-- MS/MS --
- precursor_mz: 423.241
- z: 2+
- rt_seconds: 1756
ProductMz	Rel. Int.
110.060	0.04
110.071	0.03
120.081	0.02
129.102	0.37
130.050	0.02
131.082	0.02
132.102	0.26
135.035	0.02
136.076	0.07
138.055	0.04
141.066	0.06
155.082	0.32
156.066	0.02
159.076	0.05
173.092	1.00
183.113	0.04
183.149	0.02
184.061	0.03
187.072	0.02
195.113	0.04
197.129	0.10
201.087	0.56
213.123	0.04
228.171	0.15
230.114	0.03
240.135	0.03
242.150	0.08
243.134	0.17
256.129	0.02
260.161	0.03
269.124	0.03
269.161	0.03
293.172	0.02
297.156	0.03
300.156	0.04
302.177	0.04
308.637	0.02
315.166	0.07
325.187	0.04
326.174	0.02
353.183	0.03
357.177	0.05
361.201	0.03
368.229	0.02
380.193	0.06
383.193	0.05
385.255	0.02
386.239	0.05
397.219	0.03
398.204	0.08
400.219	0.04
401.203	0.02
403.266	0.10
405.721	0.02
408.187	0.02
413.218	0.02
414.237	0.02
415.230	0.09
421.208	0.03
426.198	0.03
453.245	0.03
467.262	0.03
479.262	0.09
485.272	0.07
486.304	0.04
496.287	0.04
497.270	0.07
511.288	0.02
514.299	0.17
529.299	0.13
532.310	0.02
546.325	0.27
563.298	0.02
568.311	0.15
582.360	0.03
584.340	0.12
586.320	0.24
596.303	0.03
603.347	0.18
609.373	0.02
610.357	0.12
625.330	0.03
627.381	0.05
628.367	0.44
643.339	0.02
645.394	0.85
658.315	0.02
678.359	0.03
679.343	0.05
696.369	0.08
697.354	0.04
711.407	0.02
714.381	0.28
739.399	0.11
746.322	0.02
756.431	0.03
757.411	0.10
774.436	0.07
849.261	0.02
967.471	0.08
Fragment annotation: y1 +L at 132.102 | y2 +Q at 260.161 | y5 +KGT at 546.325 | y6 +V at 645.394 | y7 +E at 774.436 | b2 +AE at 201.087 | b3 +V at 300.156 | b5 +KG at 485.272 | b6 +T at 586.320 | b7 +Q at 714.381 | y2-H2O at 242.150 | y2-NH3 at 243.134 | y4-H2O at 400.219 | y4-NH3 at 401.203 | y5-NH3 at 529.299 | y6-H2O at 627.381 | y6-NH3 at 628.367 | y7-H2O at 756.431 | y7-NH3 at 757.411 | b5-H2O at 467.262 | b6-H2O at 568.311 | b7-H2O at 696.369 | b7-NH3 at 697.354 | a2 at 173.092 | parent-H2O++ at 414.237 | int GT-CO at 131.082 | int GT-H2O at 141.066 | int GT at 159.076 | int VK at 228.171 | int TQ at 230.114 | int VKGT at 386.239 | int KGTQ at 415.230
Matches:
1. AEVKGTQL: 65%
2. AELSKGQL: 35%
Different peptides fit this precursor.
Precursor neutral mass: 844.467 Da

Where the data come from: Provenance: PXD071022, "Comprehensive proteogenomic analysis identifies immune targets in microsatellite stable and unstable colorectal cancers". Origin (species): Homo sapiens. Sample conditions: material: primary tumor tissue (large intestine); clinical group: colorectal adenocarcinoma; extract: HLA class I peptides (W6/32 immunoprecipitation). No digest: the peptides were measured without adding a protease. Instrument | Orbitrap Ascend.